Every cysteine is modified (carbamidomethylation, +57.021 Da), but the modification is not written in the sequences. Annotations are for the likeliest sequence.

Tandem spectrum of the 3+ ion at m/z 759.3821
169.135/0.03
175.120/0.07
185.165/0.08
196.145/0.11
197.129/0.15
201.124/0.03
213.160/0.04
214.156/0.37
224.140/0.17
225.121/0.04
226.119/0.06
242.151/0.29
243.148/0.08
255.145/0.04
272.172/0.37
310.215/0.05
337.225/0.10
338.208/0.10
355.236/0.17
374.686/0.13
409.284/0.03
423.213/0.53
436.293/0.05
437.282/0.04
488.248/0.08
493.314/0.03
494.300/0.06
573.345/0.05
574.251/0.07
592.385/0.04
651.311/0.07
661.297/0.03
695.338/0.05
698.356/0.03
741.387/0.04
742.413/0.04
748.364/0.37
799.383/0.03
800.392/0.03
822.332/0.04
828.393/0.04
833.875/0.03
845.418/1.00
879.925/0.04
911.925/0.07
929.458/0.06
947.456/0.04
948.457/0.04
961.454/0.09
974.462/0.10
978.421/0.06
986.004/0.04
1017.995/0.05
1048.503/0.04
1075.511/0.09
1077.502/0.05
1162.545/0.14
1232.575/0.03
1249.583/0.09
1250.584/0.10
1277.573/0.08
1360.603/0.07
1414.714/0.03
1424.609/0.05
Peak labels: 175.120 [y(1)+], 185.165 [internal IV-CO], 213.160 [internal IV], 214.156 [a(2)+], 224.140 [b(2)-H2O+], 225.121 [b(2)-NH3+], 242.151 [b(2)+], 243.148 [internal NK], 255.145 [y(2)-NH3+], 272.172 [y(2)+], 337.225 [b(3)-H2O+], 338.208 [b(3)-NH3+], 355.236 [b(3)+], 374.686 [y(6)++], 423.213 [y(7)++], 436.293 [b(4)-H2O+], 437.282 [b(4)-NH3+], 488.248 [y(4)+], 493.314 [b(5)-H2O+], 494.300 [b(5)-NH3+], 574.251 [internal PPYSE], 592.385 [b(6)-H2O+], 651.311 [y(5)+], 748.364 [y(6)+], 828.393 [y(7)-NH3+], 833.875 [y(14)++], 845.418 [y(7)+], 879.925 [y(16)-CH4SO++], 911.925 [y(16)++], 929.458 [b(17)-H2O++], 961.454 [y(17)++], 974.462 [y(8)+], 986.004 [y(18)-CH4SO++], 1017.995 [y(18)++], 1075.511 [y(9)+], 1162.545 [y(10)+], 1277.573 [y(11)+], 1360.603 [y(12)-CH4SO+], 1424.609 [y(12)+]
Ranked matches:
1) QLIVGVNKM[+15.9949]DSTEPPYSEPR (0.99)
Modifications: oxidation on M9
Formula: C98H158N26O34S
Mass error: +4.0 ppm
Bond coverage: 15 of 19
Residues the ladder does not order: Q1-L2, G5-V6, N7-K8, S17-E18

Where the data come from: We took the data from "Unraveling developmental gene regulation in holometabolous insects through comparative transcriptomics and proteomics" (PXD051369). The sample material stems from Bombyx mori. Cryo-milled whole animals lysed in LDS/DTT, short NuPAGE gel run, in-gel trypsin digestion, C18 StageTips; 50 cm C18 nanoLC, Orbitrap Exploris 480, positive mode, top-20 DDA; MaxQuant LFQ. The sample: material: whole animal; time: pupa, day 3 post-pupation; stage: pupa. Proteins were digested with trypsin. The peptide ions were fragmented by HCD; the mass spectrometer was Orbitrap Exploris 480.